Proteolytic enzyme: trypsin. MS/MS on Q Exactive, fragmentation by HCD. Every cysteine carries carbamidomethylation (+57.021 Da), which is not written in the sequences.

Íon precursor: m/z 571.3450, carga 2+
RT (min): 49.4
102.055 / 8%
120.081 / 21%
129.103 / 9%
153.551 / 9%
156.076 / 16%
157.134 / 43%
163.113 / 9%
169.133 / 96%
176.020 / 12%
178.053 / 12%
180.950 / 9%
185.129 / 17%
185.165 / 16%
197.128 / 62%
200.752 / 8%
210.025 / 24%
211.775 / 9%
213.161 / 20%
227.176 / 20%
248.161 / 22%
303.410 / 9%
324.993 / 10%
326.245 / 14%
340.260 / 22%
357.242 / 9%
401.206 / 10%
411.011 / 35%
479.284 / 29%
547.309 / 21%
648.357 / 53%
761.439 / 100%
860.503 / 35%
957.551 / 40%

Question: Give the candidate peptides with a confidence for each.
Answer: ALPVLTGLETK
Assignment confidence: very strong, 99%
Not ruled out: -

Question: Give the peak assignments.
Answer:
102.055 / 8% E immonium
120.081 / 21% ?
129.103 / 9% y(1)-H2O
153.551 / 9% ?
156.076 / 16% ?
157.134 / 43% a(2)
163.113 / 9% ?
169.133 / 96% int PV-CO
176.020 / 12% ?
178.053 / 12% ?
180.950 / 9% ?
185.129 / 17% b(2)
185.165 / 16% int VL-CO
197.128 / 62% int PV
200.752 / 8% ?
210.025 / 24% ?
211.775 / 9% ?
213.161 / 20% int VL
227.176 / 20% ?
248.161 / 22% y(2)
303.410 / 9% ?
324.993 / 10% ?
326.245 / 14% ?
340.260 / 22% ?
357.242 / 9% ?
401.206 / 10% ?
411.011 / 35% ?
479.284 / 29% y(9)++
547.309 / 21% y(5)
648.357 / 53% y(6)
761.439 / 100% y(7)
860.503 / 35% y(8)
957.551 / 40% y(9)